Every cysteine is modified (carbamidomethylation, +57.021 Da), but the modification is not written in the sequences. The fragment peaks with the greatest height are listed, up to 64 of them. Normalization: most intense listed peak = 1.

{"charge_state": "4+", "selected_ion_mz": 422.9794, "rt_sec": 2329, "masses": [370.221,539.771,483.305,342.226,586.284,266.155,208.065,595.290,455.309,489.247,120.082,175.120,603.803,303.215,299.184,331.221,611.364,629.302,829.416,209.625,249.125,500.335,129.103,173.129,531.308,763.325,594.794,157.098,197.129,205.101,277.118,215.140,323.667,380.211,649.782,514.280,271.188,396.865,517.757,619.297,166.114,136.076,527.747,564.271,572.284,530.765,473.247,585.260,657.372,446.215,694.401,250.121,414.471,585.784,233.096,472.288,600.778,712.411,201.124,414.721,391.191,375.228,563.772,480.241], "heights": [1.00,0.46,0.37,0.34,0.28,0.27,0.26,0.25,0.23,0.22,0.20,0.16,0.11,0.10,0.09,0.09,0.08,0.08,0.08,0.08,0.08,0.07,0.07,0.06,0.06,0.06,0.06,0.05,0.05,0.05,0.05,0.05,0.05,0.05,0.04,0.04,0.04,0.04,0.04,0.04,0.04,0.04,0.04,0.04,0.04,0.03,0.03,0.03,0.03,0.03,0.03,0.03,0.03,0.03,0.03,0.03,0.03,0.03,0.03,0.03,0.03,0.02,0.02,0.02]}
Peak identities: y2 2+ (166.114); int(SL-CO) (173.129); y1 (175.120); int(SL) (201.124); int(TM-CO) (205.101); int(TM) (233.096); y4 2+ (266.155); a3 (271.188); b3 (299.184); y5 2+ (323.667); y2 (331.221); a4 (342.226); b4 (370.221); y6 2+ (380.211); y7-H2O 2+ (414.721); a5 (455.309); y8-H2O 2+ (480.241); b5 (483.305); y8 2+ (489.247); y4-NH3 (514.280); y9-H2O 2+ (530.765); y9 2+ (539.771); y10-H2O 2+ (594.794); y10-NH3 2+ (595.290); y10 2+ (603.803); b6 (611.364); y5-NH3 (629.302); b7-H2O (694.401); b7 (712.411); y7-NH3 (829.416)
Interpretation: RAAAIQTMSLDAERR
Probability: 99%
Modifications: none; Bond coverage: 10 of 14; Protein match: Semaphorin-7A (SEMA7A, O75326); Position in protein: 461-475; Neutral mass: 1687.888 Da; Order taken from the database: R1-A3, M8-S9, A12-E13

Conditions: Sampled organism(s): Homo sapiens. Digestion was done with trypsin. The data were collected using HCD fragmentation.